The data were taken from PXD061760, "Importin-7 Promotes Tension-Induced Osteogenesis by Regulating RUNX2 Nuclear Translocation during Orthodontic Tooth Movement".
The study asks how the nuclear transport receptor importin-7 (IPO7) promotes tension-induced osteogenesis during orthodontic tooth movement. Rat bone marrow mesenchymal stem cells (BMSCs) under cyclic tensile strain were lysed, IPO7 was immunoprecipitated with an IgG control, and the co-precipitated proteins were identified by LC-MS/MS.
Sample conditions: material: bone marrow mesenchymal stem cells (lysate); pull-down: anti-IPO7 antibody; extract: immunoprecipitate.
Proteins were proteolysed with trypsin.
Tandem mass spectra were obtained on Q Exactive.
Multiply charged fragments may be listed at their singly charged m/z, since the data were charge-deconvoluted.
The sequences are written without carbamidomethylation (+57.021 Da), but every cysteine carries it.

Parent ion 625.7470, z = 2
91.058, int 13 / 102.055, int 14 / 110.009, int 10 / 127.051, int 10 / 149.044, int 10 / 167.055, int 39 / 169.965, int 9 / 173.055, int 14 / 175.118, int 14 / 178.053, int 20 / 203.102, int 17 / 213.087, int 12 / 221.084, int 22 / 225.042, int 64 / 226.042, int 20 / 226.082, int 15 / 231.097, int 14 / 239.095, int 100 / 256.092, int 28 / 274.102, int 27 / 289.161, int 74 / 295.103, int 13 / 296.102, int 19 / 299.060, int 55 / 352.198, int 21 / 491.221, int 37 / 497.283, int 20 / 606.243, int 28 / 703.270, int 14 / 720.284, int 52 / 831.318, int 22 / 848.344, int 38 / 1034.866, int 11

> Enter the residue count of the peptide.
11 residues long.

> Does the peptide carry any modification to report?
Negative.

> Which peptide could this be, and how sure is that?
- GDTEQNDSDNR (0.99)

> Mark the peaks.
imm E 102.055
b2 173.055
y1 175.118
b3-H2O 256.092
b3 274.102
y2 289.161
y4 491.221
y5 606.243
y6-NH3 703.270
y6 720.284
y7-NH3 831.318
y7 848.344

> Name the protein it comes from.
G3BP stress granule assembly factor 2 (G3bp2, A0ABK0L449), residues 329 to 339.

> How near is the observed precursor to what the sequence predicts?
Theory gives m/z 625.7476; the error is then -1.0 ppm.